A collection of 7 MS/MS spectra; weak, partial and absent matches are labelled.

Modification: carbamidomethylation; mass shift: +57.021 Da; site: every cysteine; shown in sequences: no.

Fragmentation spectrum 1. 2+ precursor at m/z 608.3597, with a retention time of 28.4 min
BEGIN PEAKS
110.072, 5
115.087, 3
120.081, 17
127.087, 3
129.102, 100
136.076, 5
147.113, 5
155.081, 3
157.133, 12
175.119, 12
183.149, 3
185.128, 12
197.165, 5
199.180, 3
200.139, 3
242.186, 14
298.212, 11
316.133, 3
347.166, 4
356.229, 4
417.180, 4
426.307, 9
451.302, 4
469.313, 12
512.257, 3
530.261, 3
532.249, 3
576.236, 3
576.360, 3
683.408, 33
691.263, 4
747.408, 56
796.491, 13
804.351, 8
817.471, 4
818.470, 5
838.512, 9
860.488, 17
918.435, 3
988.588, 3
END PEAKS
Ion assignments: y1 +K at 147.113 | y7 at 747.408 | y8 +I at 860.488 | y9 +K at 988.588 | b3 +[Carbamyl]-ALK at 356.229 | b4 +I at 469.313 | y1-H2O at 129.102 | y7-CH4SO at 683.408 | y8-CH4SO at 796.491 | b4-H2O at 451.302 | a2 at 200.139 | parent-CH4SO^2 at 576.360 | internal-PAM[Oxidation] at 316.133 | internal-PAM[Oxidation]T at 417.180 | internal-PAM[Oxidation]TI at 530.261
Peptide candidates:
1. [Carbamyl]-ALKIPAM[Oxidation]TIAK (low)

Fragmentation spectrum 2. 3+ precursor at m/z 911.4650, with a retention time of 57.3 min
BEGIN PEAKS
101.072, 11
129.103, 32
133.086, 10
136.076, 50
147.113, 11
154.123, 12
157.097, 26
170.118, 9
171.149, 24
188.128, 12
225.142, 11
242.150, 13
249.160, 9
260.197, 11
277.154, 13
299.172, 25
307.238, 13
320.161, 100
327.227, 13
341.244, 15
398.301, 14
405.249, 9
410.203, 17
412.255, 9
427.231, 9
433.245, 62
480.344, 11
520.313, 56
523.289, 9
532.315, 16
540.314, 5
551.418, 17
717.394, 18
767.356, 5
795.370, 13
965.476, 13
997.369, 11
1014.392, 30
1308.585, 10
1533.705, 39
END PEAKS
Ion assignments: y1 +K at 147.113 | y2 +I at 260.197 | y4 +PY at 520.313 | y6 +CD at 795.370 | y8 +GL at 965.476 | y11 +DNN at 1308.585 | y13 +PQ at 1533.705 | y13^2 at 767.356 | b1 +[Carbamyl]-I at 157.097 | b2 +Y at 320.161 | b3 +I at 433.245 | b4 +V at 532.315 | b6 +QG at 717.394 | a1 at 129.103 | a3 at 405.249 | internal-LQ at 242.150 | internal-YI-CO at 249.160 | internal-YI at 277.154 | internal-QGL at 299.172 | internal-GLQL at 412.255 | internal-QGLQ at 427.231 | immonium Q at 101.072 | immonium Y at 136.076
Peptide candidates:
1. [Carbamyl]-IYIVQGLQLQPQDNNGLCDPYIK (high)

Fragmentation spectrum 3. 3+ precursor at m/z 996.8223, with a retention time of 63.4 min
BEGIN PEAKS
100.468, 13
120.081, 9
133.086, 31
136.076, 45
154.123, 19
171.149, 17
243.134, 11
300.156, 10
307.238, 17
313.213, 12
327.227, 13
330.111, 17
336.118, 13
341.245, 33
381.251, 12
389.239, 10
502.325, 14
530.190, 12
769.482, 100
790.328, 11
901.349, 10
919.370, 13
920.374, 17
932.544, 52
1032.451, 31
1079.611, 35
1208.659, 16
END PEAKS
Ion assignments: y3 +LEK at 389.239 | y4 +L at 502.325 | y7 +PGL at 769.482 | y8 +Y at 932.544 | y9 +F at 1079.611 | y10 +E at 1208.659 | b7 at 790.328 | b8 +E at 919.370 | b9 +L at 1032.451 | b3-H2O at 330.111 | b5-H2O at 530.190 | internal-EL at 243.134 | internal-IDA at 300.156 | internal-YGD at 336.118 | internal-PGLL at 381.251 | immonium F at 120.081 | immonium Y at 136.076 | b8 M+1 at 920.374
Peptide candidates:
1. EM[Oxidation]AAELEELYGDIDALEFYPGLLLEK as its M+1 isotope (high)

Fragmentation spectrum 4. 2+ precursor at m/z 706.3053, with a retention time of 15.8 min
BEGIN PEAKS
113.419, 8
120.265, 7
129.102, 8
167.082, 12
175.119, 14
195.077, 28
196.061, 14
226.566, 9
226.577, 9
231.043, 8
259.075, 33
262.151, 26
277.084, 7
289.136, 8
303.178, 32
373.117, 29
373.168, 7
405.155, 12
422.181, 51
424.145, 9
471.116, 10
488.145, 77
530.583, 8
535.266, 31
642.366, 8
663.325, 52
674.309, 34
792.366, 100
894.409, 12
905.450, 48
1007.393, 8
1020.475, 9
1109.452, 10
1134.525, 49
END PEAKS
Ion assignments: y1 +R at 175.119 | y2 +S at 262.151 | y3 +C at 422.181 | y4 +I at 535.266 | y5 +Q at 663.325 | y6 +E at 792.366 | y7 +I at 905.450 | y8 +D at 1020.475 | y9 +N at 1134.525 | b2 +EM[Oxidation] at 277.084 | y3-NH3 at 405.155 | b2-H2O at 259.075 | b3-H2O at 373.117 | b4-H2O at 488.145
Peptide candidates:
1. EM[Oxidation]NDIEQICSR as its M+1 isotope (very high)

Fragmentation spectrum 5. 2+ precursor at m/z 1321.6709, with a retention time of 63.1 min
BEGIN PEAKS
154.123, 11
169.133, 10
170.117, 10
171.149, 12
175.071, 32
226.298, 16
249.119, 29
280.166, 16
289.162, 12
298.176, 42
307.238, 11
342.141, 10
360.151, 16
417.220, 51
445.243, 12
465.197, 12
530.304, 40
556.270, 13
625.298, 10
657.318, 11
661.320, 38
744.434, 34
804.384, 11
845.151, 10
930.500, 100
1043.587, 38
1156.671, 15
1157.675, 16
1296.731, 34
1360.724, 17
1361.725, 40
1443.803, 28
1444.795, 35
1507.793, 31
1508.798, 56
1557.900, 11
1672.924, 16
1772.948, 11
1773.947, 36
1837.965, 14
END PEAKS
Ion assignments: y2 +NR at 289.162 | y3 +Q at 417.220 | y4 +I at 530.304 | y6 +TL at 744.434 | y8 +GE at 930.500 | y9 +I at 1043.587 | y10 +L at 1156.671 | y12 +GM[Oxidation] at 1360.724 | y13 +F at 1507.793 | b2 +SS at 175.071 | b4 +GQ at 360.151 | b6 +PV at 556.270 | b7 +T at 657.318 | b8 +F at 804.384 | y12-CH4SO at 1296.731 | y13-CH4SO at 1443.803 | y16-CH4SO at 1772.948 | b4-H2O at 342.141 | internal-PVT-H2O at 280.166 | internal-PVT at 298.176 | internal-PVTF at 445.243 | internal-TFTD at 465.197 | internal-PVTFTD at 661.320 | y10 M+1 at 1157.675 | y12 M+1 at 1361.725 | y13-CH4SO M+1 at 1444.795 | y13 M+1 at 1508.798 | y16-CH4SO M+1 at 1773.947
Peptide candidates:
1. SSGQPVTFTDIFGM[Oxidation]LIGETLIQNR as its M+2 isotope (very high)

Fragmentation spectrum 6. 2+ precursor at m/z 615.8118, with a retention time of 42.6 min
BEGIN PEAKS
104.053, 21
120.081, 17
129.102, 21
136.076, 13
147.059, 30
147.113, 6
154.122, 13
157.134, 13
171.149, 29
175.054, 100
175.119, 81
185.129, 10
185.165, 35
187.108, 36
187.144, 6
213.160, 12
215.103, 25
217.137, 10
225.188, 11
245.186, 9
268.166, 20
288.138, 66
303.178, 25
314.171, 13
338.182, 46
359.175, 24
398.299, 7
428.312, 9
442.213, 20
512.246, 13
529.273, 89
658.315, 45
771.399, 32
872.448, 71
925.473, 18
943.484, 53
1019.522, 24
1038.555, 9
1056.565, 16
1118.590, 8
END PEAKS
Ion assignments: y1 +R at 175.119 | y2 +Q at 303.178 | y4 +PE at 529.273 | y5 +E at 658.315 | y6 +L at 771.399 | y7 +T at 872.448 | y8 +A at 943.484 | y9 +L at 1056.565 | b1 +[Carbamyl]-M at 175.054 | b2 +L at 288.138 | b3 +A at 359.175 | y4-NH3 at 512.246 | y8-H2O at 925.473 | y9-H2O at 1038.555 | b4-H2O at 442.213 | a1 at 147.059 | internal-LA-CO at 157.134 | internal-LA at 185.129 | immonium M at 104.053
Peptide candidates:
1. [Carbamyl]-MLATLEPEQR (high)

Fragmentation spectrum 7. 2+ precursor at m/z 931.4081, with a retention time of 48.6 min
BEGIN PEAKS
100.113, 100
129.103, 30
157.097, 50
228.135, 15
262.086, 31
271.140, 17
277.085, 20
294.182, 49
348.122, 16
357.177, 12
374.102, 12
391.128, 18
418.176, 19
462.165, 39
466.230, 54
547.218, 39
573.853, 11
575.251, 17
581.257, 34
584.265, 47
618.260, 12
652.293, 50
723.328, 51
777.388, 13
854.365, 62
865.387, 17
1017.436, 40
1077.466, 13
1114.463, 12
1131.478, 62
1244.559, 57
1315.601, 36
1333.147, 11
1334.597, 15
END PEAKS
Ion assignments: y2 +FK at 294.182 | y4 +GD at 466.230 | y5 +D at 581.257 | y6 +A at 652.293 | y7 +A at 723.328 | y8 +M at 854.365 | y9 +Y at 1017.436 | y10 +N at 1131.478 | y11 +I at 1244.559 | y12 +A at 1315.601 | b1 +[Carbamyl]-L at 157.097 | b2 +N at 271.140 | b3 +M[Oxidation] at 418.176 | b4 +E at 547.218 | b5 +A at 618.260 | y10-NH3 at 1114.463 | a1 at 129.103 | internal-IN at 228.135 | internal-NM[Oxidation] at 262.086 | internal-M[Oxidation]E at 277.085 | internal-M[Oxidation]EA at 348.122 | internal-NM[Oxidation]E at 391.128 | internal-NM[Oxidation]EA at 462.165
Peptide candidates:
1. [Carbamyl]-LNM[Oxidation]EAINYMAADGDFK (high)

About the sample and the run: Material from Mus musculus was analysed. Experimental condition: strain: NIH3T3; material: cell lysate; extract: biotinylated 20(S)-hydroxycholesterol probe pulldown. Protein digestion was performed with trypsin. Peptide fragmentation: HCD.